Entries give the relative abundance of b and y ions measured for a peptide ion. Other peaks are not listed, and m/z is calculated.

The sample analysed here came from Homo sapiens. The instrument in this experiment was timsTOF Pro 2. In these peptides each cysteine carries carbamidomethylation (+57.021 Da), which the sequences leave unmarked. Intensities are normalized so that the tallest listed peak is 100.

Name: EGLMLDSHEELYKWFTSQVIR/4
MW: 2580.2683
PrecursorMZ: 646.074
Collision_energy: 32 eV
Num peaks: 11
515.330 29 y4
582.830 14 y9++
602.362 75 y5
703.410 100 y6
720.904 15 y11++
785.425 38 y12++
850.478 77 y7
918.476 29 y14++
1019.505 63 y16++
1036.557 41 y8
1076.047 34 y17++

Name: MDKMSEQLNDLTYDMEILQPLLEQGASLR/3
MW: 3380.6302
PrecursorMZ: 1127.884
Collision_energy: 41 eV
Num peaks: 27
375.170 48 b3
375.235 29 y3
503.294 93 y5
506.210 33 b4
542.311 100 y10++
606.341 67 y11++
631.352 12 y6
662.883 56 y12++
722.285 13 b6
760.395 88 y7
850.343 12 b7
873.479 63 y8
963.427 29 b8
972.905 45 b16++
986.563 15 y9
1029.447 25 b17++
1077.470 13 b9
1083.616 12 y10
1085.989 32 b18++
1150.018 89 b19++
1153.091 12 y20++
1211.674 58 y11
1305.581 30 b11
1324.758 31 y12
1376.150 27 b23++
1437.842 46 y13
1566.885 12 y14

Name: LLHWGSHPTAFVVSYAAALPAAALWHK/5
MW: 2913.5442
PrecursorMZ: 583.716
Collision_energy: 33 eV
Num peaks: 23
284.172 91 y2
364.234 100 b3
416.217 61 b7++
447.253 71 y8++
470.251 36 y3
515.267 65 b9++
550.314 49 b4
550.785 71 b10++
583.335 45 y4
607.335 53 b5
610.351 57 y12++
624.320 24 b11++
654.372 10 y5
673.854 34 b12++
694.367 69 b6
725.409 30 y6
766.904 44 b14++
796.446 65 y7
831.426 9 b7
893.499 83 y8
1029.526 10 b9
1247.632 42 b11
1469.790 22 y14

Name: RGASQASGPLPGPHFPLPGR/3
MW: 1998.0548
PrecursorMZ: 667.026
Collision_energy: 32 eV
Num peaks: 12
460.759 55 y8++
537.796 100 y10++
539.330 15 y5
658.327 39 b7
686.398 37 y6
715.348 90 b8
730.873 75 b15++
779.400 42 b16++
823.457 16 y7
884.468 30 b18++
977.532 42 y9
1074.584 15 y10

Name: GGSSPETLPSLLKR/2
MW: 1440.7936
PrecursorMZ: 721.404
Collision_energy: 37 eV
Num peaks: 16
303.214 9 y2
416.298 5 y3
515.210 31 b6
529.382 7 y4
616.257 18 b7
616.414 6 y5
713.467 100 y6
729.341 9 b8
826.394 5 b9
826.551 7 y7
913.426 5 b10
927.599 2 y8
1056.641 5 y9
1139.594 12 b12
1153.694 22 y10
1240.726 5 y11

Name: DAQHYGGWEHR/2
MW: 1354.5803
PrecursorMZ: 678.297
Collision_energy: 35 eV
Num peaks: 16
187.071 32 b2
312.178 84 y2
315.130 23 b3
441.220 18 y3
452.189 49 b4
615.252 39 b5
627.300 32 y4
672.274 21 b6
684.321 37 y5
729.295 7 b7
741.343 100 y6
904.406 82 y7
915.374 13 b8
1041.465 27 y8
1044.417 13 b9
1169.524 30 y9

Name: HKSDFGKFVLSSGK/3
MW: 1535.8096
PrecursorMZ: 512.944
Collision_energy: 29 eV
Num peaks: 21
266.161 30 b2
291.166 29 y3
369.213 26 y7++
378.198 100 y4
400.706 42 b7++
461.771 67 y9++
468.220 46 b4
474.240 26 b8++
491.282 14 y5
523.775 18 b9++
535.306 45 y10++
580.317 33 b10++
590.351 56 y6
615.289 46 b5
636.335 6 y12++
672.310 17 b6
700.383 8 y13++
737.419 14 y7
800.405 27 b7
947.473 6 b8
1271.663 6 y12

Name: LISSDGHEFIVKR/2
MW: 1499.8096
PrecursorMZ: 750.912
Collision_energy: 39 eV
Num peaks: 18
227.175 89 b2
303.214 11 y2
314.207 41 b3
402.282 73 y3
515.366 68 y4
516.266 52 b5
662.435 40 y5
710.347 36 b7
791.477 28 y6
839.389 37 b8
928.536 11 y7
985.558 98 y8
986.458 11 b9
1099.542 27 b10
1100.585 31 y9
1187.617 68 y10
1198.610 11 b11
1274.649 100 y11

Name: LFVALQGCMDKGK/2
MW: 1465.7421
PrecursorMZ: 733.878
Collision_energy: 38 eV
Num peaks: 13
261.160 100 b2
332.229 24 y3
360.228 81 b3
431.265 74 b4
544.349 11 b5
578.297 95 y5
738.327 39 y6
795.349 88 y7
923.407 28 y8
1020.501 10 b9
1036.491 46 y9
1107.529 67 y10
1206.597 28 y11